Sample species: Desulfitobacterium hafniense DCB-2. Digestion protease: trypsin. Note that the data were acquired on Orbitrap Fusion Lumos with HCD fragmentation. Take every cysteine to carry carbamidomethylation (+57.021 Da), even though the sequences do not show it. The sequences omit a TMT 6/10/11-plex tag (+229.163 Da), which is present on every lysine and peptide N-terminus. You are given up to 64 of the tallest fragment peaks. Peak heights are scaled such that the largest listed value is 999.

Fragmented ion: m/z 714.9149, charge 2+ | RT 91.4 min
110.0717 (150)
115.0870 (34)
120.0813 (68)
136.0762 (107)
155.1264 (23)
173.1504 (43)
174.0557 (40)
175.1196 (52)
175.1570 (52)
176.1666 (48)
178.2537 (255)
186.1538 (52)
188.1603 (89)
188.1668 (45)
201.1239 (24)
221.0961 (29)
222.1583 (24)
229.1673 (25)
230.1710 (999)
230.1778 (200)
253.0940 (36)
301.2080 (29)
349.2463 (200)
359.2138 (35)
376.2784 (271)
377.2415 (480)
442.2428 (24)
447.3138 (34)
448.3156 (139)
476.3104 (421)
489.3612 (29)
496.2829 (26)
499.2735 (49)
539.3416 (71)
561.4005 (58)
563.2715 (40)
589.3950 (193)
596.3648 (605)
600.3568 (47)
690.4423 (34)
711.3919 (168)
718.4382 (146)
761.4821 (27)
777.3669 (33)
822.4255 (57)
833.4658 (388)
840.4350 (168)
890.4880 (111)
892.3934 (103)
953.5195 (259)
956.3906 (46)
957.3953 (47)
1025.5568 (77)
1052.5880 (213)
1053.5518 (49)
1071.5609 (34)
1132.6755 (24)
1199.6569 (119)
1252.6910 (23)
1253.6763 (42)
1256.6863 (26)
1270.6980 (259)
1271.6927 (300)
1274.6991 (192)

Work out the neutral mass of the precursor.
1427.815 Da, found by subtracting 1.00728 from the m/z and multiplying the difference by 2.

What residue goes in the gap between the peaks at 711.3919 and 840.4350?
The step is 129.0431; glutamate (E) has residue mass 129.0426 and matches it.

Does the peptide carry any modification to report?
No modifications to list.

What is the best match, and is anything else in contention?
FVLEDGYK - confident, 99%

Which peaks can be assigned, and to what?
mz,ion
120.08,imm. F
136.08,imm. Y
230.17,cleaved tag
349.25,a1
376.28,y1
377.24,b1
448.32,a2
476.31,b2
539.34,y2
561.40,a3
589.40,b3
596.36,y3
690.44,a4
711.39,y4
718.44,b4
822.43,y5-H2O
833.47,b5
840.44,y5
890.49,b6
953.52,y6
1025.56,a7
1052.59,y7
1053.55,b7

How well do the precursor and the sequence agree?
Calculated m/z: 714.9106; error: +6.0 ppm.

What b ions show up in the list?
b1, b2, b3, b4, b5, b6 and b7.

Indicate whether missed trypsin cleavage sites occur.
Missed cleavages: none.